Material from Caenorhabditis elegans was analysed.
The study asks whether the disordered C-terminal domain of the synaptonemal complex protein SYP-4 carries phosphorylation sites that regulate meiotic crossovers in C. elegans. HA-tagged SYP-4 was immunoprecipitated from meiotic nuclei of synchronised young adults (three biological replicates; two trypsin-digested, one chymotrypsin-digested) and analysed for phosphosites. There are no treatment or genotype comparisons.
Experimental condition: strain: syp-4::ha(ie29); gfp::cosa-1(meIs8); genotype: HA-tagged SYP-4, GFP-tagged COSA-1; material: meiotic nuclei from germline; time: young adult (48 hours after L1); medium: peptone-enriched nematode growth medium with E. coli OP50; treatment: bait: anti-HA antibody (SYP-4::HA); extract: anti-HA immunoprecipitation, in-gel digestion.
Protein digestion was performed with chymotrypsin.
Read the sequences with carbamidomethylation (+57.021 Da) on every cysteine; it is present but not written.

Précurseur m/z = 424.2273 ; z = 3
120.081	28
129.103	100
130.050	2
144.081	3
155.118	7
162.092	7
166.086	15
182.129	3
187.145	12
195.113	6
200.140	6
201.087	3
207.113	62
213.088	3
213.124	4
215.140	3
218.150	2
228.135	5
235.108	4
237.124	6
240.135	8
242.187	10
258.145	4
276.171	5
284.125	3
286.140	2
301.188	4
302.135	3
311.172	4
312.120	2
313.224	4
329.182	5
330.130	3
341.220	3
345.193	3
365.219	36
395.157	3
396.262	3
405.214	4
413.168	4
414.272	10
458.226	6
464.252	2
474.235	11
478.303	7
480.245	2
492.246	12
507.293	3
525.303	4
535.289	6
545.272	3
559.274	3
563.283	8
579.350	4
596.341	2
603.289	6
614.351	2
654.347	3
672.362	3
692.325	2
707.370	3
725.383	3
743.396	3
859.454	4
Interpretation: SFKEAETIKAF
Chance of being right: 99%
PTMs: none; Backbone bonds with an ion: 8 of 10; Species: Caenorhabditis elegans; Order taken from the database: S1-F2, K3-E4
Peak labels:
  120.08 imm. F
  166.09 y(1)
  207.11 a(2)
  235.11 b(2)
  237.12 y(2)
  284.13 internal AET-H2O
  302.14 internal AET
  311.17 internal KEA-H2O
  312.12 internal EAE-H2O
  313.22 internal IKA
  329.18 internal KEA
  330.13 internal EAE
  345.19 b(3)-H2O
  365.22 y(3)
  405.21 internal FKE
  414.27 internal TIKA
  458.23 internal KEAE
  464.25 a(4)
  474.24 b(4)-H2O
  478.30 y(4)
  492.25 b(4)
  535.29 a(5)
  545.27 b(5)-H2O
  563.28 b(5)
  579.35 y(5)
  692.33 b(6)